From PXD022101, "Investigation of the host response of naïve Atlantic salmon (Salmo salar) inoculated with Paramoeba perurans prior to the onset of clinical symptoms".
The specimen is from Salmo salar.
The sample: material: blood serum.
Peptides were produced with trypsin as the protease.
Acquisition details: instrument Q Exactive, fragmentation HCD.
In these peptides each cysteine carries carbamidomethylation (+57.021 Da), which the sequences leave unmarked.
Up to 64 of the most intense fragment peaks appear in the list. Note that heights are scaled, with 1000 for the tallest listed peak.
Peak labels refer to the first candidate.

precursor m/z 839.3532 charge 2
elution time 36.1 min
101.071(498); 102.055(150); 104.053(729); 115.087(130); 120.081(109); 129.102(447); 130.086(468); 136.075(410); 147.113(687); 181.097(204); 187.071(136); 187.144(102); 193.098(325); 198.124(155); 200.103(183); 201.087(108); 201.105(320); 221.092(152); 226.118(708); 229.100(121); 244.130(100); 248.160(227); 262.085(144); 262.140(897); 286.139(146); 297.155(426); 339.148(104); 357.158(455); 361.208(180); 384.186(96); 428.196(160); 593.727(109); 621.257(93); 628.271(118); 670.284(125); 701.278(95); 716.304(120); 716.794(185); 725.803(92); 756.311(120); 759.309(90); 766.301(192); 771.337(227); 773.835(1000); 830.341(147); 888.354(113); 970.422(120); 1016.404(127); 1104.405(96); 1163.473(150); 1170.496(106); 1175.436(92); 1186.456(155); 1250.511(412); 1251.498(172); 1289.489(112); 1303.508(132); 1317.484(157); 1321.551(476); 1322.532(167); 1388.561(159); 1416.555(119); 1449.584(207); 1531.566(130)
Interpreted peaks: nothing assigned
Candidate sequences: no confident match
Measured neutral mass: 1676.692 Da